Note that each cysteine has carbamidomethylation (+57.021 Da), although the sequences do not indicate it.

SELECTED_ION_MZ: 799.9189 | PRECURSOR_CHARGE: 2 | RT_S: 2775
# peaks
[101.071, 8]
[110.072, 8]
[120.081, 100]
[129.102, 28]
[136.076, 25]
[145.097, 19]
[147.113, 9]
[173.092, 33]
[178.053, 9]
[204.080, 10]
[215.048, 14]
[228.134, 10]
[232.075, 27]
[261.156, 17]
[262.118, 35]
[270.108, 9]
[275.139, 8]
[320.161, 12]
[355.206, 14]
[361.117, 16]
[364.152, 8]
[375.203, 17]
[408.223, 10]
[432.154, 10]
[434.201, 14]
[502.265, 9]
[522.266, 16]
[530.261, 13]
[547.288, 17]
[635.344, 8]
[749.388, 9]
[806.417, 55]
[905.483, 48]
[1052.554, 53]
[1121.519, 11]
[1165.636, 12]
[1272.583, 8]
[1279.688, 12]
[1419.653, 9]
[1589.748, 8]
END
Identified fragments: [(147.11, "y1+"), (261.16, "y2+"), (408.22, "y3+"), (522.27, "y4+"), (635.34, "y5+"), (749.39, "y6+"), (806.42, "y7+"), (905.48, "y8+"), (1052.55, "y9+"), (1165.64, "y10+"), (1279.69, "y11+"), (173.09, "b2+"), (320.16, "b3+"), (434.20, "b4+"), (547.29, "b5+"), (129.10, "y1-H2O+"), (530.26, "b5-NH3+"), (145.10, "a2+"), (228.13, "NL internal"), (262.12, "FN internal"), (375.20, "FNL internal"), (120.08, "imm(F)")]
Putative peptide: TAFNLFVGNLNFNK, 99%
Modifications: none | Elemental formula: C75H111N19O20 | Mass error: -1.3 ppm | Matched intensity: 72% | From protein: Nucleolin (NCL, P19338) | Protein positions: 305-318 | Order taken from the database: T1-A2

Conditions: The biological material was derived from Homo sapiens. Sample conditions: strain: HUVEC; material: endothelial cell lysate immunoprecipitate; method: nanoLC-MS/MS Q Exactive, label-free DDA. Tandem mass spectra were obtained by HCD.